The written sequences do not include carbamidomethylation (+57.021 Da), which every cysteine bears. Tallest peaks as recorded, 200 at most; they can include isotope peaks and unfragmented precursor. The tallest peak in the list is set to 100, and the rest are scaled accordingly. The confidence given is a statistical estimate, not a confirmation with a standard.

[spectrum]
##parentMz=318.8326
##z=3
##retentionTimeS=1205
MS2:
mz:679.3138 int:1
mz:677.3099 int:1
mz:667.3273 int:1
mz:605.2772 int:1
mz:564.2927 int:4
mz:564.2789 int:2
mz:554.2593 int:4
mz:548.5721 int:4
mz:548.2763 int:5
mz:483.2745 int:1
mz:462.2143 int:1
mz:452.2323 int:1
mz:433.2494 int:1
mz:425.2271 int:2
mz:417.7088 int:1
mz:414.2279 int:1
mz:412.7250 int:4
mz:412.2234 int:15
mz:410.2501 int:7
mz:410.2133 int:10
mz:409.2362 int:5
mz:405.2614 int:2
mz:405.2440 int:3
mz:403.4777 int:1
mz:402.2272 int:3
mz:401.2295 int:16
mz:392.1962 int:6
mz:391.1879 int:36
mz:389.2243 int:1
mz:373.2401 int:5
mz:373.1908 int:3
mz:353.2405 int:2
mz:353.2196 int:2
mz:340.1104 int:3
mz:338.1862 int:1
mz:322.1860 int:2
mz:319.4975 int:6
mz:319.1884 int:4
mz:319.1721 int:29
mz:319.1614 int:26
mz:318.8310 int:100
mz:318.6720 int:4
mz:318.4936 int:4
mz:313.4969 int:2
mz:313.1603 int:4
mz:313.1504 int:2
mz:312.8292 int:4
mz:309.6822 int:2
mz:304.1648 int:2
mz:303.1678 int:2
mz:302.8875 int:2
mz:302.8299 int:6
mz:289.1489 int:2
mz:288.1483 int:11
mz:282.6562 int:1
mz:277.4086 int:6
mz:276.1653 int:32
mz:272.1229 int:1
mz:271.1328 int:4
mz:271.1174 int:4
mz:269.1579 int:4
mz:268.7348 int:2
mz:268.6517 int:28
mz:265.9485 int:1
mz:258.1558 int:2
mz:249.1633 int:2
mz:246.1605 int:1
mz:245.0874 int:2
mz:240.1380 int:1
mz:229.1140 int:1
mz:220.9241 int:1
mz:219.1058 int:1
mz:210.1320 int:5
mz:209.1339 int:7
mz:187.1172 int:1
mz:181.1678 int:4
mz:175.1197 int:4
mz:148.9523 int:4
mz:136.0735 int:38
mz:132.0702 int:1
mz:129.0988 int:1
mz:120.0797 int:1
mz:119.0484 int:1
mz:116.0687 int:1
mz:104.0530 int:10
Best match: MRLYDTR, 99%
Modifications: none | Precursor mass error: +0.7 ppm | Backbone bonds with an ion: 6 of 6 | Precursor neutral mass: 953.476 Da | Residues whose order the peaks leave open: none
Fragment annotation:
ion	m/z
imm M	104.05
imm Y	136.07
y1+	175.12
y2-H2O+	258.16
b2-NH3+	271.12
b2-NH3+ 13C	272.12
y2+	276.17
b4++	282.66
b2+	288.15
b2+ 13C	289.15
parent-H2O+++	312.83
parent-NH3+++	313.16
parent-NH3+++ 13C	313.50
parent+++	318.83
parent+++ 13C	319.16
parent+++ 13C2	319.50
y3-H2O+	373.19
a3+	373.24
y3+	391.19
y3+ 13C	392.20
b3+	401.23
b3+ 13C	402.23
y6++	412.22
y6++ 13C	412.73
internal-RLY	433.25
internal-RLYD	548.28
y4+	554.26
b4+	564.29
y5+	667.33
b5+	679.31

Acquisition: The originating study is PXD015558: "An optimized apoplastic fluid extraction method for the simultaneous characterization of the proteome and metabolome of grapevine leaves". Organism of origin: Vitis vinifera. Experimental condition: material: leaf apoplastic fluid; extract: apoplastic proteins, methanol/ammonium acetate precipitated, in-gel trypsin digest. For digestion, trypsin was used. MS used: TripleTOF 6600.